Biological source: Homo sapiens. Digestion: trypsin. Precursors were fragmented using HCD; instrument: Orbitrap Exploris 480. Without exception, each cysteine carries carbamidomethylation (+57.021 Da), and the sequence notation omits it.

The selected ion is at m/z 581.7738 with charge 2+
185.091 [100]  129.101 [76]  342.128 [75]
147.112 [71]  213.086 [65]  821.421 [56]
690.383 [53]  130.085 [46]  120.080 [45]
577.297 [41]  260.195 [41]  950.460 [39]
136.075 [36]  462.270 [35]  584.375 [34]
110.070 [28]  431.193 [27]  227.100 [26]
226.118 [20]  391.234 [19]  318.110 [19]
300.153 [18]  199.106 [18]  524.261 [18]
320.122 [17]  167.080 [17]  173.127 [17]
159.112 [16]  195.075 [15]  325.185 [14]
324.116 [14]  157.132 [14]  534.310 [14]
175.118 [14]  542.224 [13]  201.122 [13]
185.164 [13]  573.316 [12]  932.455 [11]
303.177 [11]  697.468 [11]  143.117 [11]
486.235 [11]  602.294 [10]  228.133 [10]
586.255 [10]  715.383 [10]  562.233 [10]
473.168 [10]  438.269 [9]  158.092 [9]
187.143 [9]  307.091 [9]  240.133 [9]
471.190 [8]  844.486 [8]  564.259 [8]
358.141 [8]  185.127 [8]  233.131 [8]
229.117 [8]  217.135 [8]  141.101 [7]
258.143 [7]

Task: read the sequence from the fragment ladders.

Taking the precursor at m/z 581.7738 with its charge of 2+, we get a neutral mass of 1161.533 Da.

y fragments, read from the C-terminus, starting with one water and one proton (19.018):
y1 147.112: +128.094 = K
y2 260.195: +113.083 = L/I
y3 391.234: +131.039 = M
y4 462.270: +71.036 = A
y5 577.297: +115.027 = D
y6 690.383: +113.086 = L/I
y7 821.421: +131.038 = M
y8 950.460: +129.039 = E
End of the y ladder to MH+: 212.08 = a gap that could be D + P

Reading from the N-terminal end, the b series starts at a proton (1.007):
b2 213.086: +212.079 = a gap that could be D + P
b3 342.128: +129.042 = E
b4 473.168: +131.040 = M
b5 586.255: +113.087 = L/I

These steps get as far as [212.079]EMLDAMLK, leaving the gaps open. Any L could be I.

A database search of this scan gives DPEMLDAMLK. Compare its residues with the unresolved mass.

212.079 Da is DP, whose residues add up to 212.080.
Its calculated mass is 1161.541 Da, and the precursor gives 1161.533.

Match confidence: 99%
Matched peaks:
185.091,a2
129.101,y1-H2O
342.128,b3
147.112,y1
213.086,b2
821.421,y7
690.383,y6
130.085,y1-NH3
577.297,y5
260.195,y2
950.460,y8
462.270,y4
431.193,int. MLDA
227.100,int. PE
391.234,y3
318.110,int. DAM
300.153,int. LDA
199.106,int. PE-CO
524.261,y9^2
195.075,b2-H2O
324.116,b3-H2O
201.122,int. LD-CO
932.455,y8-H2O
586.255,b5
473.168,b4
358.141,int. PEM
229.117,int. LD